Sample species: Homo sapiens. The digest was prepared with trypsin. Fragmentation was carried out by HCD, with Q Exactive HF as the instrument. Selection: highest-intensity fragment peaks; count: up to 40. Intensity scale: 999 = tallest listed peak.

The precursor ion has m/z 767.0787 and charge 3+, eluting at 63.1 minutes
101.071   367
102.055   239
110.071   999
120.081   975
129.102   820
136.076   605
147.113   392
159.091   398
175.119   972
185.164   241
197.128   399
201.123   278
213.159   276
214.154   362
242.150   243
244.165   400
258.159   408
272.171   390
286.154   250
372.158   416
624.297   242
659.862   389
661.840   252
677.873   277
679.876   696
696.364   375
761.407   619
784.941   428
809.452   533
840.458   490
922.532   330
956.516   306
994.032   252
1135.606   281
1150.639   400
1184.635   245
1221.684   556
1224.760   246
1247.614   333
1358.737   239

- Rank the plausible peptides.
  1) QLM[+15.9949]NVEPIHADILLETYKR: 0.99

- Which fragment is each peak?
  m/z 110.071: immonium H
m/z 175.119: y1
m/z 679.876: y11 2+
m/z 761.407: precursor-NH3 3+
m/z 136.076: immonium Y
m/z 1221.684: y10
m/z 809.452: y6
m/z 840.458: y14-H2O 2+
m/z 784.941: y13 2+
m/z 372.158: b3-NH3
m/z 1150.639: y9
m/z 696.364: y5
m/z 101.071: a1
m/z 214.154: a2
m/z 922.532: y7
m/z 242.150: b2
m/z 624.297: b11-NH3 2+
m/z 102.055: immonium E
m/z 1358.737: y11

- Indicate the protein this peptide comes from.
  Receptor-type tyrosine-protein phosphatase C (PTPRC, P08575), residues 626 to 644.

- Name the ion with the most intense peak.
  Assignment for m/z 110.071: immonium H, i.e. the immonium ion of histidine.